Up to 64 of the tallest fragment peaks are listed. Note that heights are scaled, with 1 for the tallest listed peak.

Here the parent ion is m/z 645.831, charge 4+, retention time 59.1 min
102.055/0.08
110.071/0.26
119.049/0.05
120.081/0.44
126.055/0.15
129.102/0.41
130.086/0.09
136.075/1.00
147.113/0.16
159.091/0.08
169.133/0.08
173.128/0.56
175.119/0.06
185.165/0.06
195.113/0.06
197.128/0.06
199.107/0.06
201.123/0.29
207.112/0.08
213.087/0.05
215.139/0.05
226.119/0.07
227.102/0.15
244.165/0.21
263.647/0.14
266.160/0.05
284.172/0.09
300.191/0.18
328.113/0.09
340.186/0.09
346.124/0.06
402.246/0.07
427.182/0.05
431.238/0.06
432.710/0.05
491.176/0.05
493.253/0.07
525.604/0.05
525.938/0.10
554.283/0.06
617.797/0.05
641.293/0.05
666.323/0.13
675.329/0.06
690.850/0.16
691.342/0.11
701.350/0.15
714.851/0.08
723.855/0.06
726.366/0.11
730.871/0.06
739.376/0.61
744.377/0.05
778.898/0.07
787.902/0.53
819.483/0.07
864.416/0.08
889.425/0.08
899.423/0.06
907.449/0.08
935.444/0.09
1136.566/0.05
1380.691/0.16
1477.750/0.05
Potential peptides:
1. SLVVDETYVPPPFSDDKFIFHK: confident, 99%
PTMs: none; Formula: C123H178N26O35; Share of listed intensity explained: 70%; Specificity: one end was not made by the enzyme
Fragment matches:
y1	147.113
y2	284.172
y3	431.238
y6	819.483
y9	1136.566
y11	1380.691
y11^2+	690.850
y12	1477.750
y12^2+	739.376
y12^3+	493.253
y13^2+	787.902
y13^3+	525.604
b2	201.123
b3	300.191
b7	744.377
y1-H2O	129.102
y1-NH3	130.086
y2-H2O	266.160
y13-H2O^2+	778.898
b7-H2O	726.366
b8-H2O	889.425
a2	173.128
int VP-CO	169.133
int PP	195.113
int VP	197.128
int DET-H2O	328.113
int DET	346.124
int PPPFSD	641.293
E immonium	102.055
H immonium	110.071
F immonium	120.081
Y immonium	136.075
y13^3+ 13C	525.938

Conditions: Proteolysis was carried out with trypsin. Acquisition was done on Q Exactive HF-X.